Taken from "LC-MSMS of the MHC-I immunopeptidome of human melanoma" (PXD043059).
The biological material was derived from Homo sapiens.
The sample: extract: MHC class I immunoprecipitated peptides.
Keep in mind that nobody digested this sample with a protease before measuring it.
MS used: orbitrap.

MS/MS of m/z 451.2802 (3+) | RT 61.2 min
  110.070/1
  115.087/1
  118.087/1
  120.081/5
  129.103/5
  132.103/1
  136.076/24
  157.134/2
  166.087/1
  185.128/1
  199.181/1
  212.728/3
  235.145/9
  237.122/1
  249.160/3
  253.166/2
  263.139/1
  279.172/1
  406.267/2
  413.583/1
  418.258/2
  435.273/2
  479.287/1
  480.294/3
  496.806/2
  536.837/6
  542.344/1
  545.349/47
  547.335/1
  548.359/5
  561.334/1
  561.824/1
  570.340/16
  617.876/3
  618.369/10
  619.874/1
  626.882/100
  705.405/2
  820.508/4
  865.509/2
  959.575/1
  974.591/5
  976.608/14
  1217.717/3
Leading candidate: VYIRGSKIRFL
Estimated confidence: very strong, 99%
Calculated mass: 1350.8136 Da
Matched intensity: 79%
Bonds covered: 8 of 10
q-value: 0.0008
Protein: Small nuclear ribonucleoprotein Sm D3 (SNRPD3, P62318)
Precursor neutral mass: 1350.819 Da
Order not shown by the fragments: G5-K7
Ion assignments: 120.081 [Imm-F]; 132.103 [y1+]; 136.076 [Imm-Y]; 235.145 [a2+]; 263.139 [b2+]; 279.172 [y2+]; 418.258 [y10+++]; 435.273 [y3+]; 480.294 [y8-NH3++]; 536.837 [y9-NH3++]; 545.349 [y9++]; 548.359 [y4+]; 617.876 [y10-H2O++]; 618.369 [y10-NH3++]; 626.882 [y10++]; 820.508 [y7+]; 959.575 [y8-NH3+]; 976.608 [y8+]